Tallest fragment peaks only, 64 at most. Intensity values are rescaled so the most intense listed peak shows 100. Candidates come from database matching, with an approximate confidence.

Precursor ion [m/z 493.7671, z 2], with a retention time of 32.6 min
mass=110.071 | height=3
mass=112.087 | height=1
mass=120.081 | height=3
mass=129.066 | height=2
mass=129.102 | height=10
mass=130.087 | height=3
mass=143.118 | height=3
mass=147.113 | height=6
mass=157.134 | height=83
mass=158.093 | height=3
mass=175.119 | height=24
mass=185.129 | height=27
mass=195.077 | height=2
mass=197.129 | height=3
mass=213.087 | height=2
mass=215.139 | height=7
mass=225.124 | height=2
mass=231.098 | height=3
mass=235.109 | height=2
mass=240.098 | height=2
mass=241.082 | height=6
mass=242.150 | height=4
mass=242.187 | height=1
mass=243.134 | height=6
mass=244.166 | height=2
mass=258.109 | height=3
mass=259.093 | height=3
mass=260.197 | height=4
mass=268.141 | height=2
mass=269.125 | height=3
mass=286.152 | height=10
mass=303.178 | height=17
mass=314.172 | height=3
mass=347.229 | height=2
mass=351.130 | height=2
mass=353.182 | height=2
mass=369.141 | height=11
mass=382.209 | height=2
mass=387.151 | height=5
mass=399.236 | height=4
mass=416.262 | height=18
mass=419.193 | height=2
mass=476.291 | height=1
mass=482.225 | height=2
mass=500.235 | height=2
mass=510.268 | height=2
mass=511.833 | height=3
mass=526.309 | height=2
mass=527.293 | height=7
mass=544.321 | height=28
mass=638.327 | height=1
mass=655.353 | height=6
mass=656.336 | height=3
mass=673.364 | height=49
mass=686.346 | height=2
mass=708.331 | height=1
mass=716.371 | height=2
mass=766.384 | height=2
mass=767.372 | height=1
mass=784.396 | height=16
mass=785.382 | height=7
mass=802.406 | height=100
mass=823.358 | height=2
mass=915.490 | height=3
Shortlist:
#1 ALEEQLQR - probable, 85%
#2 none of these - outside chance, 15%
Mods: none | Formula: C41H71N13O15 | Mass error: +0.4 ppm | Cleavages seen: 7 of 7 | Order taken from the database: none
Peak assignments: 112.087 is Imm-R-NH3, 157.134 is a2, 158.093 is y1-NH3, 175.119 is y1, 185.129 is b2, 215.139 is internal LE-CO, 225.124 is internal LE-H2O, 231.098 is internal EE-CO, 240.098 is internal EQ-H2O, 241.082 is internal EE-H2O, 242.150 is internal QL, 243.134 is internal LE, 258.109 is internal EQ, 259.093 is internal EE, 286.152 is y2-NH3, 303.178 is y2, 314.172 is b3, 369.141 is internal EEQ-H2O, 387.151 is internal EEQ, 399.236 is y3-NH3, 416.262 is y3, 500.235 is internal LEEQ, 526.309 is y4-H2O, 527.293 is y4-NH3, 544.321 is y4, 655.353 is y5-H2O, 656.336 is y5-NH3, 673.364 is y5, 784.396 is y6-H2O, 785.382 is y6-NH3, 802.406 is y6, 915.490 is y7

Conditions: Sample origin: Homo sapiens. Experimental condition: clinical group: histologically normal; time: adult; material: retina; extract: SDS-PAGE gel protein fractionation; method: gel fractionation, LTQ Orbitrap Elite; fraction: 04. Fragmented using HCD.